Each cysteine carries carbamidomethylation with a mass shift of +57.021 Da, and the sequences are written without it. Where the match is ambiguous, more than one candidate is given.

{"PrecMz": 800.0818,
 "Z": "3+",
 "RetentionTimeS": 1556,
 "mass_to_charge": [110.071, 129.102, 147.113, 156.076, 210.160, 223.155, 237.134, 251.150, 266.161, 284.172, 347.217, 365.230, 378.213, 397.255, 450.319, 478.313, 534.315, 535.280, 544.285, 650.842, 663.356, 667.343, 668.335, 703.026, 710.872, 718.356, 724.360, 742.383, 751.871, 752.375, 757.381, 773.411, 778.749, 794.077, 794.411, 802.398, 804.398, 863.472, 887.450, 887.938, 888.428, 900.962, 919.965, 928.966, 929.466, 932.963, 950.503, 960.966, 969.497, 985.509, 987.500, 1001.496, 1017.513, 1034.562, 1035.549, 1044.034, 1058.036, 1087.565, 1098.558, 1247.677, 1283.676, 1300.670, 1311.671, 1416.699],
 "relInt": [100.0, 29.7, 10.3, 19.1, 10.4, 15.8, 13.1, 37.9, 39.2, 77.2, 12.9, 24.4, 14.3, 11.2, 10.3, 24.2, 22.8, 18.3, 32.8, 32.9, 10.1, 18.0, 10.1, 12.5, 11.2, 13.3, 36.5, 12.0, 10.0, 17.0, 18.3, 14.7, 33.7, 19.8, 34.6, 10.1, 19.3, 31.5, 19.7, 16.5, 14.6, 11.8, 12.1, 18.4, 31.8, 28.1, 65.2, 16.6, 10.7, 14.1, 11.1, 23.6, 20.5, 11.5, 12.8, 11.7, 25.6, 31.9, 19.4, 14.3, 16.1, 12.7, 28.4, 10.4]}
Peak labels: 147.11: y1; 284.17: y2; 397.26: y3; 534.32: y4; 663.36: y5; 863.47: y7; 950.50: y8; 1087.57: y9; 544.29: y9++; 1300.67: y12; 650.84: y12++; 751.87: y14++; 802.40: y15++; 887.45: y17++; 960.97: y18++; 1017.51: y19++; 724.36: y20+++; 757.38: y21+++; 365.23: b3; 478.31: b4; 1098.56: b10; 1311.67: b13; 932.96: b18++; 1001.50: b19++; 1058.04: b20++; 129.10: y1-H2O; 266.16: y2-H2O; 535.28: y9-H2O++; 928.97: y18-CH4SO++; 985.51: y19-CH4SO++; 210.16: b2-H2O; 347.22: b3-H2O; 1034.56: b10-CH4SO; 1247.68: b13-CH4SO; 450.32: a4; 1283.68: a13; 778.75: precursor-CH4SO+++; 794.08: precursor-H2O+++; 794.41: precursor-NH3+++; 223.16: int(HL-CO); 237.13: int(VH); 251.15: int(HL); 110.07: imm(H); 752.38: y14++ M+1; 929.47: y18-CH4SO++ M+1
Proposed peptide: KVHLM[Oxidation]GLTSN[Deamidated]GGVHSSLEHLHK - 0.98
Molecular formula: C103H168N32O32S | Calculated monoisotopic mass: 2397.2223 Da | Explained intensity: 82% | Cleavages seen: 16 of 21 | Source protein: 2,3-bisphosphoglycerate-independent phosphoglycerate mutase (gpmI, A0A2D3NC18) | Protein positions: 109-130

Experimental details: The sample analysed here came from Prevotella intermedia ATCC 25611 = DSM 20706. The sample was digested using trypsin. Measurements were performed with Orbitrap Fusion Lumos as the instrument.